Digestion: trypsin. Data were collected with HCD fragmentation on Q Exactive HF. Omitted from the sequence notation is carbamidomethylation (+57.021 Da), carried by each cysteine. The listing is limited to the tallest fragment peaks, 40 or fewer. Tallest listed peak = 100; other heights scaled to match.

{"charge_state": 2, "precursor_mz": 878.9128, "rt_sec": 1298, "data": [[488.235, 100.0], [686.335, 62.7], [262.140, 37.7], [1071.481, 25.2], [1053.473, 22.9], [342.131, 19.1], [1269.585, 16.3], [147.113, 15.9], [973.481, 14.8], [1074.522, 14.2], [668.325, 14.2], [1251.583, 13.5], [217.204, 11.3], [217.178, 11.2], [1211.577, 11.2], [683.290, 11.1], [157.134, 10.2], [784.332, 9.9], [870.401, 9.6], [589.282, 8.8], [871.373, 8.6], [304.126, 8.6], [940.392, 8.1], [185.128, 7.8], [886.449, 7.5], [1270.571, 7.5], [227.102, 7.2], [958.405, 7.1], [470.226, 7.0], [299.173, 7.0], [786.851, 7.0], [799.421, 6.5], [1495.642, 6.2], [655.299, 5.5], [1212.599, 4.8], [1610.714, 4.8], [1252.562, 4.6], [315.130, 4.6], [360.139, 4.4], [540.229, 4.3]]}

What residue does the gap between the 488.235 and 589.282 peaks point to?
Difference 101.047, in line with threonine (T) (residue mass 101.048).

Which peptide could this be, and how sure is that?
1. ALNSCHTSSLPTPEDK - confident

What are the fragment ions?
m/z 147.11: y1
m/z 262.14: y2
m/z 488.24: y4
m/z 589.28: y5
m/z 686.34: y6
m/z 799.42: y7
m/z 886.45: y8
m/z 973.48: y9
m/z 1074.52: y10
m/z 1211.58: y11
m/z 786.85: y14++
m/z 185.13: b2
m/z 299.17: b3
m/z 683.29: b6
m/z 784.33: b7
m/z 871.37: b8
m/z 958.41: b9
m/z 1071.48: b10
m/z 1269.59: b12
m/z 1610.71: b15
m/z 470.23: y4-H2O
m/z 668.33: y6-H2O
m/z 940.39: b9-H2O
m/z 1053.47: b10-H2O
m/z 1251.58: b12-H2O
m/z 1252.56: b12-NH3
m/z 157.13: a2
m/z 655.30: a6
m/z 870.40: precursor-NH3++
m/z 227.10: int(PE)
m/z 342.13: int(PED)
m/z 540.23: int(PTPED)

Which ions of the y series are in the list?
y1, y2, y4, y5, y6, y7, y8, y9, y10, y11 and y14.